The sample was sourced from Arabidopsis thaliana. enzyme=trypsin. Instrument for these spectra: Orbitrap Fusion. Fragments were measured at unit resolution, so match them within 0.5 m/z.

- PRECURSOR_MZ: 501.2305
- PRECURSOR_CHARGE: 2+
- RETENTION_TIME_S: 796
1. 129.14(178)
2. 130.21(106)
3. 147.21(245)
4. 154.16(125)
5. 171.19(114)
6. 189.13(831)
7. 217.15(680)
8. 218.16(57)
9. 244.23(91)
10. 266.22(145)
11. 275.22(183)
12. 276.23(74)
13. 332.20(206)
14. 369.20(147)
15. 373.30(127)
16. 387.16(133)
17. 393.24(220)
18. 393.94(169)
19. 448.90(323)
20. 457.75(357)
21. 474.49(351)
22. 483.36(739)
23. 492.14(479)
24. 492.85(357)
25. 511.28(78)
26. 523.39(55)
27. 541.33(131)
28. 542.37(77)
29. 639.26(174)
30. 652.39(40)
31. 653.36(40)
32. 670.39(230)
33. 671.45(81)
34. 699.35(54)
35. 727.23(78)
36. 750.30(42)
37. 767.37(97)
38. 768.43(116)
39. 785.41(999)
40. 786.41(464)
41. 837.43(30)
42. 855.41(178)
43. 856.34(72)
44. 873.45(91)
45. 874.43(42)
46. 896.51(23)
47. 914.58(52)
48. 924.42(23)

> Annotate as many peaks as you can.
* 147.21 = y1
* 275.22 = y2
* 541.33 = y4
* 670.39 = y5
* 785.41 = y6
* 393.24 = y6^2
* 914.58 = y7
* 457.75 = y7^2
* 217.15 = b2
* 332.20 = b3
* 727.23 = b6
* 855.41 = b7
* 129.14 = y1-H2O
* 523.39 = y4-H2O
* 652.39 = y5-H2O
* 653.36 = y5-NH3
* 767.37 = y6-H2O
* 768.43 = y6-NH3
* 896.51 = y7-H2O
* 448.90 = y7-H2O^2
* 837.43 = b7-H2O
* 189.13 = a2
* 699.35 = a6
* 492.14 = precursor-H2O^2
* 671.45 = y5 iso1
* 786.41 = y6 iso1
* 856.34 = b7 iso1

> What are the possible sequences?
- SEDEEHKK 99%

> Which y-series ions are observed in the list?
y1, y2, y4, y5, y6 and y7.